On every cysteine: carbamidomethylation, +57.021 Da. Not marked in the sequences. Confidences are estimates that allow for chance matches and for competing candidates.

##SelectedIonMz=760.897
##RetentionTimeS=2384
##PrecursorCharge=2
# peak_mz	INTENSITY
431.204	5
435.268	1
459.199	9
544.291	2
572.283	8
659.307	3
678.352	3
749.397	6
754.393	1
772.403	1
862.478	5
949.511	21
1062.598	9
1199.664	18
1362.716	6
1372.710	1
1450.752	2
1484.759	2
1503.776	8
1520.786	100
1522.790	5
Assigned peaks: 435.268 is y3, 678.352 is y5, 749.397 is y6, 862.478 is y7, 949.511 is y8, 1062.598 is y9, 1199.664 is y10, 1362.716 is y11, 459.199 is b4, 572.283 is b5, 659.307 is b6, 772.403 is b7, 754.393 is b7-H2O, 431.204 is a4, 544.291 is a5, 1520.786 is precursor
Call: ASYHISLANEFLR (99%)
Molecular formula: C69H105N19O20 | Share of listed intensity explained: 92% | Measured neutral mass: 1519.779 Da

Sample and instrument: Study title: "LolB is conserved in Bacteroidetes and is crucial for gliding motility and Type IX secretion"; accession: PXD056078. Species: Flavobacterium johnsoniae. Protease: trypsin. Source instrument: timsTOF Pro.